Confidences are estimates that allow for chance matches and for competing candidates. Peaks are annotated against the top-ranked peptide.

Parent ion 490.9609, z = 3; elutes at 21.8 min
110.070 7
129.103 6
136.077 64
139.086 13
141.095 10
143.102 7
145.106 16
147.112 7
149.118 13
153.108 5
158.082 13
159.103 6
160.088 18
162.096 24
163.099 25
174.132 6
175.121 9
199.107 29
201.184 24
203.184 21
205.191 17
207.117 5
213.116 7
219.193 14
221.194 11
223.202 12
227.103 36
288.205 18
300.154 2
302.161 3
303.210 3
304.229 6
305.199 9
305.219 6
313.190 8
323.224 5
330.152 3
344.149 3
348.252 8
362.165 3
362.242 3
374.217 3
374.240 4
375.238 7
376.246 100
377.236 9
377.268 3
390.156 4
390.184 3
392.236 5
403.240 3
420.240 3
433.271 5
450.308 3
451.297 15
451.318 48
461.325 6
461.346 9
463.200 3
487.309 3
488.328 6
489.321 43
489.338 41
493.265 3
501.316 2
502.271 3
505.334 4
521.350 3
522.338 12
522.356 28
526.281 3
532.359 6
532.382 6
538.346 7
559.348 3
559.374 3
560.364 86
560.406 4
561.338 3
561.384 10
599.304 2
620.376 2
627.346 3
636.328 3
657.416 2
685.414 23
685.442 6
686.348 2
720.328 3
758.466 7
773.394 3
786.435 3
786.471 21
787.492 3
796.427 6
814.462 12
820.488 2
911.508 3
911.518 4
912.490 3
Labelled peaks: 451.318 is y1 +K[+304.2054], 522.356 is y2 +A, 685.414 is y3 +Y, 814.462 is y4 +E, 911.518 is y5 +P, 376.246 is b1 +[+304.2054]-A, 489.338 is b2 +L, 560.364 is b3 +A, 657.416 is b4 +P, 786.471 is b5 +E, 505.334 is y2-NH3, 348.252 is a1, 461.346 is a2, 532.382 is a3, 758.466 is a5, 199.107 is int(PE-CO), 227.103 is int(PE), 136.077 is imm. Y
Putative peptide: [+304.2054]-ALAPEYAK[+304.2054] (prob. 0.99)
Theoretical neutral mass: 1469.8703 Da
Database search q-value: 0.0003
From protein: Protein disulfide-isomerase (P4HB, A0ABI7YP54)
Residues: 60-67
Species: Felis catus
Residues whose order the peaks leave open: none

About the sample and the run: Biological source: Felis catus. Sample details: time: 7 days post-infection. The protein sample was treated with trypsin for digestion. Acquired on TripleTOF 5600.